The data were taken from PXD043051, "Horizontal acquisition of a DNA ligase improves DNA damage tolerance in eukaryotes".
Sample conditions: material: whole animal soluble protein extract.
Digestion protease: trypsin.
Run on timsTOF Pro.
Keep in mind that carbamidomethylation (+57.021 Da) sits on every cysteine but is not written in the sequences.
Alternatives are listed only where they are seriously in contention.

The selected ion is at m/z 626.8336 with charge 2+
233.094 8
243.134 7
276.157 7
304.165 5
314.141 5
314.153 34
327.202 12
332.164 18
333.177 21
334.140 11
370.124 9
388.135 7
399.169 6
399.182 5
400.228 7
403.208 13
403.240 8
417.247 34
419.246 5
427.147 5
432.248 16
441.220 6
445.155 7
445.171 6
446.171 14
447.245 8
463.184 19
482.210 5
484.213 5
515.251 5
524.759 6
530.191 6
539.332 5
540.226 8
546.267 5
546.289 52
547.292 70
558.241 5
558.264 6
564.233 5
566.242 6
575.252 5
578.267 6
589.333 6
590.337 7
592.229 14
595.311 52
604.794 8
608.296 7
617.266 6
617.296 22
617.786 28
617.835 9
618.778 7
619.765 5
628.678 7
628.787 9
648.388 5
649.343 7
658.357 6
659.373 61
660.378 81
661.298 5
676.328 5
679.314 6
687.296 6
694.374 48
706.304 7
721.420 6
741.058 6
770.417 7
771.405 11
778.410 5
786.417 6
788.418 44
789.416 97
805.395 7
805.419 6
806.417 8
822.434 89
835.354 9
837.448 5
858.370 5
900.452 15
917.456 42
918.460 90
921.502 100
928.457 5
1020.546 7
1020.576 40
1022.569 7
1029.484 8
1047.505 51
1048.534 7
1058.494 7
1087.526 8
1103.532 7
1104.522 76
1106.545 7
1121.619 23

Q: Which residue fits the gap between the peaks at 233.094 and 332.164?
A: It works out to 99.070, which fits valine (V) (residue mass 99.068).

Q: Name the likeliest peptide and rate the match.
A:
* MTVVQVYVGEK 99%

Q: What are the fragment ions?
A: 921.502 y8, 822.434 y7, 595.311 y5, 694.374 y6, 1020.576 y9, 314.153 b3-H2O, 1121.619 y10, 333.177 y3, 332.164 b3, 432.248 y4, 403.208 y7-NH3²⁺, 327.202 int(VVQ), 617.835 precursor-H2O²⁺, 233.094 b2, 1106.545 b10, 276.157 y2, 658.357 b6, 805.419 y7-NH3, 304.165 a3
Likely also present: FGEEEIELER/2 at m/z 625.80, with 334.140 b3, 417.247 y3, 463.184 b4, 546.289 y4, 592.229 b5, 659.373 y5, 788.418 y6, 917.456 y7